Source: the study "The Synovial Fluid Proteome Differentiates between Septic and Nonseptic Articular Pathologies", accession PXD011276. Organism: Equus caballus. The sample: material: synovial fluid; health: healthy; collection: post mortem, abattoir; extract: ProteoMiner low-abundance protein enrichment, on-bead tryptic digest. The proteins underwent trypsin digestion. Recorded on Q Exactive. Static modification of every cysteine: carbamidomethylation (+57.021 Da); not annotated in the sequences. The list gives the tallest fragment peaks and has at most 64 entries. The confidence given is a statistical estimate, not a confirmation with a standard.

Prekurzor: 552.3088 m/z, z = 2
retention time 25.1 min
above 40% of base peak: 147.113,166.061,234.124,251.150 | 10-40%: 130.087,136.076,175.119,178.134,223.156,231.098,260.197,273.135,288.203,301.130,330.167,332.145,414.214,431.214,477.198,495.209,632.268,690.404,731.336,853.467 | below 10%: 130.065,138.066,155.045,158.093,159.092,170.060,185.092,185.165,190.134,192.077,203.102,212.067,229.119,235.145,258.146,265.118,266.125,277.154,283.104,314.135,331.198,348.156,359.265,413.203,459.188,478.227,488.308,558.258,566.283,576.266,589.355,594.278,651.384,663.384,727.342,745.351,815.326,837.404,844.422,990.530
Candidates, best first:
1. LHYTTEVIK (confidence 99%)
Mods: none
Mass error: +0.7 ppm
Share of listed intensity explained: 56%
Bonds covered: 8 of 8
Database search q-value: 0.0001
Protein's organism: Equus caballus
Precursor neutral mass: 1102.603 Da
Annotated peaks: 147.113 [y1] | 260.197 [y2] | 359.265 [y3] | 488.308 [y4] | 589.355 [y5] | 690.404 [y6] | 853.467 [y7] | 990.530 [y8] | 251.150 [b2] | 414.214 [b3] | 745.351 [b6] | 844.422 [b7] | 130.087 [y1-NH3] | 727.342 [b6-H2O] | 223.156 [a2] | 185.092 [int(TT-H2O)] | 203.102 [int(TT)] | 229.119 [int(EV)] | 231.098 [int(TE)] | 265.118 [int(YT)] | 273.135 [int(HY-CO)] | 301.130 [int(HY)] | 314.135 [int(TTE-H2O)] | 330.167 [int(TEV)] | 332.145 [int(TTE)] | 431.214 [int(TTEV)] | 495.209 [int(YTTE)] | 136.076 [immonium Y]